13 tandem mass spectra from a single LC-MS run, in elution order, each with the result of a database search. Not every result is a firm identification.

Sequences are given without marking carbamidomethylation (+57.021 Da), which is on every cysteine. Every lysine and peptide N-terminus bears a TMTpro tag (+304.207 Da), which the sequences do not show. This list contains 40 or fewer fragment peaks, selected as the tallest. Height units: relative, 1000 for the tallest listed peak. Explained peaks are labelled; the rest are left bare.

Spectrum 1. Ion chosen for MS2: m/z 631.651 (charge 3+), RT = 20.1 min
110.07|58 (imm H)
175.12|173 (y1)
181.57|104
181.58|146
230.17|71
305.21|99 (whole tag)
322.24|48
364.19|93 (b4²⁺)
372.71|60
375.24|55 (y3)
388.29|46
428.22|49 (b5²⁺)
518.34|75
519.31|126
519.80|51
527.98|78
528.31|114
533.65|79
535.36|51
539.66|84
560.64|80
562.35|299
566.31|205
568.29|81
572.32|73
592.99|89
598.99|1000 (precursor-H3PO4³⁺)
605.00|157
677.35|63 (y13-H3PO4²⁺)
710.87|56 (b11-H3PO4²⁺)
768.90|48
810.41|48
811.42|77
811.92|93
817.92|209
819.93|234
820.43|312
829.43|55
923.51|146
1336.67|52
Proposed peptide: HGNNQPARTGT(ph)LSR (low); else HGNNQPART(ph)GTLSR (low)

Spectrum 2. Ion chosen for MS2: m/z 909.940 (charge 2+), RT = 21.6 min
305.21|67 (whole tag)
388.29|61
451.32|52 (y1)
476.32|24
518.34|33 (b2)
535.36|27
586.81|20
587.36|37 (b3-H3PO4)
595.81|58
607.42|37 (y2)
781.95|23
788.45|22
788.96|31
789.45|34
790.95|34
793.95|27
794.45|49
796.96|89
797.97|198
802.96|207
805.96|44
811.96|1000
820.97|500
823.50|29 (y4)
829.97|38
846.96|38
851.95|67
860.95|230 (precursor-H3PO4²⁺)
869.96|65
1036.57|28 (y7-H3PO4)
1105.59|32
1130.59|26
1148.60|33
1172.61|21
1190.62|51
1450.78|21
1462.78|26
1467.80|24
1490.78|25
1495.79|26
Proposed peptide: GRS(ph)GSS(ph)SERK (low); else GRS(ph)GS(ph)SSERK (very low)

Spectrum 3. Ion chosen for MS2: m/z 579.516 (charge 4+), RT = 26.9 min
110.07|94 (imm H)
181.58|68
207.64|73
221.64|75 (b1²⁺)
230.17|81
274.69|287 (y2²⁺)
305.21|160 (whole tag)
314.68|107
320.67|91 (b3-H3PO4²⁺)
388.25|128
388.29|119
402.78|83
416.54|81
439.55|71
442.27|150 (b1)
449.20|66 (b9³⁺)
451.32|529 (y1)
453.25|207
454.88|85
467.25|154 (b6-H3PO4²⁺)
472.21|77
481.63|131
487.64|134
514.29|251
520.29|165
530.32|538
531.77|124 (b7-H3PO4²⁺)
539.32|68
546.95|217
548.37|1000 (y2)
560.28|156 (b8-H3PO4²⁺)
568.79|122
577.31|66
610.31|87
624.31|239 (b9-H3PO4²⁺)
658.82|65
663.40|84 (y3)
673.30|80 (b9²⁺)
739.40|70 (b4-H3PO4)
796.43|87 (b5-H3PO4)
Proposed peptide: HES(ph)VGHEGQCM(ox)DPK (very high)

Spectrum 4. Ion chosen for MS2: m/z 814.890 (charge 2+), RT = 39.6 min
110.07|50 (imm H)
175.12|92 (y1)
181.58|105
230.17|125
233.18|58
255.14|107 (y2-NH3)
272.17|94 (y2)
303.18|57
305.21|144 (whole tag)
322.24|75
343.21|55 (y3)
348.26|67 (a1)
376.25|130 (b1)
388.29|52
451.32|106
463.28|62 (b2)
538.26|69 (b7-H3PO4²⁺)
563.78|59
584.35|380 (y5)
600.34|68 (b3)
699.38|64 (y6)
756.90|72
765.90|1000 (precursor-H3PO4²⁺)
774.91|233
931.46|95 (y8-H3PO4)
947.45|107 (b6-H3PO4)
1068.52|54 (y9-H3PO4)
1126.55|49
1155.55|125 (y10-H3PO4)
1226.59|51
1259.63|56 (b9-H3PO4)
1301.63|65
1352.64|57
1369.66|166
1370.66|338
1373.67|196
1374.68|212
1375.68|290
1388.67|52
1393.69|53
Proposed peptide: ASHYS(ph)DQLAPR (very high)

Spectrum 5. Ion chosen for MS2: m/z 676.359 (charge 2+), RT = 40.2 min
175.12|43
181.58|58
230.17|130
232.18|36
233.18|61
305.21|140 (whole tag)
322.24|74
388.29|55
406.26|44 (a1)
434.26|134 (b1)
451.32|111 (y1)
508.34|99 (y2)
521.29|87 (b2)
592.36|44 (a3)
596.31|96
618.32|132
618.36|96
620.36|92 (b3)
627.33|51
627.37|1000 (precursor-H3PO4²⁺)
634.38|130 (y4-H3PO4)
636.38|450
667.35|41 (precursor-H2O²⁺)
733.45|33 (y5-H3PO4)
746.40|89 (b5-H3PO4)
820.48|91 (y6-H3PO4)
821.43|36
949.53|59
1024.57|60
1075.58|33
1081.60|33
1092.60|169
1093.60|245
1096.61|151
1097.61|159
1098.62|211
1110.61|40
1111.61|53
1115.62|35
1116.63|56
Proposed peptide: ESVGS(ph)GK (very high)

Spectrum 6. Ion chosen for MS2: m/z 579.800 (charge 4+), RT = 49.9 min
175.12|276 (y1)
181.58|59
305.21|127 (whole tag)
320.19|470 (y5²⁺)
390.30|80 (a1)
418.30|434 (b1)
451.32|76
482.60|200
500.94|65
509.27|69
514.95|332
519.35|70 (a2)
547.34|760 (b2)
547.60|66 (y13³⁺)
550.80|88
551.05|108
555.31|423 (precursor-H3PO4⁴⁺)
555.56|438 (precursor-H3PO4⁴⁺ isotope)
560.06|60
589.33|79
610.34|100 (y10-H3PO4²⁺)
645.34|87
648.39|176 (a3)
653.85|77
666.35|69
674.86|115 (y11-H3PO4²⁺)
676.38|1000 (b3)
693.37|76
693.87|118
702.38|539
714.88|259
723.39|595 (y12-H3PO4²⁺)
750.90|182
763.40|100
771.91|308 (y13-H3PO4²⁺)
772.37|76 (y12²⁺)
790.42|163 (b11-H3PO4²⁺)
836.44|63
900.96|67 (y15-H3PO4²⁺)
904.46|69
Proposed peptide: LEEPPELNRQS(ph)PNPRR (very high)

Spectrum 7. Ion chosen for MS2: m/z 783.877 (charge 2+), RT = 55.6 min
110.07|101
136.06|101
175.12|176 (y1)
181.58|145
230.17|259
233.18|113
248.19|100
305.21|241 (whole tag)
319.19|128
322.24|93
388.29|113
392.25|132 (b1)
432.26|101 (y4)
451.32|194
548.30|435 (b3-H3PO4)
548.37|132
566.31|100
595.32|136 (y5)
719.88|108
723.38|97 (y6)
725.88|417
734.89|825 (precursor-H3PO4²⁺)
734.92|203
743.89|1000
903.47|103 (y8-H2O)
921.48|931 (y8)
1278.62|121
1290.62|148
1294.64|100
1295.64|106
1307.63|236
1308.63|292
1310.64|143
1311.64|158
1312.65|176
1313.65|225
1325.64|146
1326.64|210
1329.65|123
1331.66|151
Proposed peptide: SSS(ph)PTQYGLSR (high); else SS(ph)SPTQYGLSR (very low)

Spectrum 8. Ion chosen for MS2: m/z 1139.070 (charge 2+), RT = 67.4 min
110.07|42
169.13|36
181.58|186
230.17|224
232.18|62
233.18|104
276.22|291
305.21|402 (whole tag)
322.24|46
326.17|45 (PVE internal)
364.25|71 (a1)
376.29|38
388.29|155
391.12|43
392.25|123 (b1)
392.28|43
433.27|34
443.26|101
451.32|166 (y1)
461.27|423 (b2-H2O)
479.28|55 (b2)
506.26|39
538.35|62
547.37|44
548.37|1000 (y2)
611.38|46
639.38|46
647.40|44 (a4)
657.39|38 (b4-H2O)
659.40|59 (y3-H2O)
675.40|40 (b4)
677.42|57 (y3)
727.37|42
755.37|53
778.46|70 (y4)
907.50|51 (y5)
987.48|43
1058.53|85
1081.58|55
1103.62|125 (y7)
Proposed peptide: SSPVCS(ph)TAPVETEPK (low); else SS(ph)PVCSTAPVETEPK (very low); else SSPVCST(ph)APVETEPK (very low)

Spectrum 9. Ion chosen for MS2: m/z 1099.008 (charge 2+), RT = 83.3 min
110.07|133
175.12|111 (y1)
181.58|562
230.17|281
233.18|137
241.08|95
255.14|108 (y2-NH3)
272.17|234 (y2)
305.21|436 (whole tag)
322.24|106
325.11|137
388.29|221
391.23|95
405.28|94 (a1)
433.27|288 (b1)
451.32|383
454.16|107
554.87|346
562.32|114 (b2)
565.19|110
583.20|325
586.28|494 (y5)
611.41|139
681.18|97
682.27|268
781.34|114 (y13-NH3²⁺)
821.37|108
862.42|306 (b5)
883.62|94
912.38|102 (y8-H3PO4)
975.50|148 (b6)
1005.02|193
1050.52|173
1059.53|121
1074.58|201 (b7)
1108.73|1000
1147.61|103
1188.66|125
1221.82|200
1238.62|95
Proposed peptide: QEGQDIVLPCS(ph)PGCPR (very high)

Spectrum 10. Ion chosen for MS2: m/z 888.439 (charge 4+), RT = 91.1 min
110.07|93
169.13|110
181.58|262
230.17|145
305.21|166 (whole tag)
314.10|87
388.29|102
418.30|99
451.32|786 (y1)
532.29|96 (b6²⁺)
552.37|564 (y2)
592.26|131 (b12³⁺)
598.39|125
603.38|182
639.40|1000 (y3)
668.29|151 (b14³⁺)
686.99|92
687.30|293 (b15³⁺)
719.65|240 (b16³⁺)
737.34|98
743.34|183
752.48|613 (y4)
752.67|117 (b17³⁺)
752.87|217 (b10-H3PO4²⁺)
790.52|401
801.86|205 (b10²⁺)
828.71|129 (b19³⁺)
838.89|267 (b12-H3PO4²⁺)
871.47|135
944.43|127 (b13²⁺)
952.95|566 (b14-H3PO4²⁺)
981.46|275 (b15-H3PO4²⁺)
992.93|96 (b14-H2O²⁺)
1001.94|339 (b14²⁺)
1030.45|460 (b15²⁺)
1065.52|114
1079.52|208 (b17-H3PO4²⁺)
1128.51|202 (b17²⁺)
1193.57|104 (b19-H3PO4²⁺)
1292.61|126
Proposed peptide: RTRTEDS(ph)EQDGDLDGPVIDESVLSTK (high)

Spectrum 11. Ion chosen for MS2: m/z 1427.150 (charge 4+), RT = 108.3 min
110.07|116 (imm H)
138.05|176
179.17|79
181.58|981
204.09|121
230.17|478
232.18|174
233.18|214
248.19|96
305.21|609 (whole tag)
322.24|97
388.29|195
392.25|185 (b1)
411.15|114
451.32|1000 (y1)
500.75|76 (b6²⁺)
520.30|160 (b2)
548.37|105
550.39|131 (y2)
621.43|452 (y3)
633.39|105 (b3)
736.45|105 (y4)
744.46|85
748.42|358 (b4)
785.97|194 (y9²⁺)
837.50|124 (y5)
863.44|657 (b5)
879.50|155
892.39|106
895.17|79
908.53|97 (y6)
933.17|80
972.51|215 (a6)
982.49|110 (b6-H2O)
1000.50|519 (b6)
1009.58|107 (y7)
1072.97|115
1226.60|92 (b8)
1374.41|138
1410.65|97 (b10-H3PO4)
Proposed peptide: SQLDDHPES(ph)DEENFVDVGDDS(ph)DDEKFTDADKETATDAVK (low); else SQLDDHPES(ph)DEENFVDVGDDSDDEKFT(ph)DADKETATDAVK (very low); else SQLDDHPESDEENFVDVGDDS(ph)DDEKFT(ph)DADKETATDAVK (very low)

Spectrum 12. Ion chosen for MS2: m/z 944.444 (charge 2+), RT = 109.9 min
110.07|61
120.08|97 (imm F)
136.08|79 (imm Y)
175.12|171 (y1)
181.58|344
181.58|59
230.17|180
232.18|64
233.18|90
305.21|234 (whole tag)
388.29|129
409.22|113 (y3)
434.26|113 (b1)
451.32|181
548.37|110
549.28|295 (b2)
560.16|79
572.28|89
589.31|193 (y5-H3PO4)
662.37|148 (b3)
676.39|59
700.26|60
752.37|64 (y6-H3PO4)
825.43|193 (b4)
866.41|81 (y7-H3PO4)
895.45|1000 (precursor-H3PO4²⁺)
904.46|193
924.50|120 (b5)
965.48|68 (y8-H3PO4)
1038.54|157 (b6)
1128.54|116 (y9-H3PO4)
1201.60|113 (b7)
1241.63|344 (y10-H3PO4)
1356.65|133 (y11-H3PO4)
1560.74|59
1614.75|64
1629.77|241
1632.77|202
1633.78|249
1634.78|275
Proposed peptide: EDIYVNYPT(ph)FSR (high); else EDIYVNYPTFS(ph)R (very low)

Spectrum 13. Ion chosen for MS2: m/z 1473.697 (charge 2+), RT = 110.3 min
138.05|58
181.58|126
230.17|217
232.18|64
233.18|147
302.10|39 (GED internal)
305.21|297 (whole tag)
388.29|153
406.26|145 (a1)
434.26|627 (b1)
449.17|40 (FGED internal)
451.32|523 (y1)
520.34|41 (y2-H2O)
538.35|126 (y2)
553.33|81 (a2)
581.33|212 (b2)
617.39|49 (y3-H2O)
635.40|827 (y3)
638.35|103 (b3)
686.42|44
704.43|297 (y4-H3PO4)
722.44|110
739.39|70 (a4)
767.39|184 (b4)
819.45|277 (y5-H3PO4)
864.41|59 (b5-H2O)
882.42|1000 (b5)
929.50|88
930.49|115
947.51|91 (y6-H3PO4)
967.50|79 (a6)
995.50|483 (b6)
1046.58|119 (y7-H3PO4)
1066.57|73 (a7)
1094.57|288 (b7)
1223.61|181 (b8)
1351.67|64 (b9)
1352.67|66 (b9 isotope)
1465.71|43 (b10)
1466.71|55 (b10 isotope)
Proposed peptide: EFGEDLVEQNSSYVQDS(ph)PSK (very high)

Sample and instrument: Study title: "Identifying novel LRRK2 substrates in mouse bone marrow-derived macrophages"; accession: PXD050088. Sample from Mus musculus. The sample: material: bone marrow-derived macrophages. Proteolysis: trypsin. These are HCD spectra acquired on Orbitrap Eclipse.